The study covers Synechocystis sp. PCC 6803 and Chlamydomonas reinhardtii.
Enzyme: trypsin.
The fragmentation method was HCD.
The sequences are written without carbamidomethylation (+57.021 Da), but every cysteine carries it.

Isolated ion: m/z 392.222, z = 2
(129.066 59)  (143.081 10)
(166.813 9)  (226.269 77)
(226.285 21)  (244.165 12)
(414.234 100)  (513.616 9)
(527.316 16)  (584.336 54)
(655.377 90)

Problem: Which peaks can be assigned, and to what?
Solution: y4 at 414.234; y5 at 527.316; y6 at 655.377; y1-18 at 129.066

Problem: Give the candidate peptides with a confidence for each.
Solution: QQLGLPQ
P(correct): 95%

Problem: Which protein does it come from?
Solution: RRM domain-containing protein (CHLRE_01g024200v5, A0A2K3E6B7, Chlamydomonas reinhardtii), residues 381 to 387.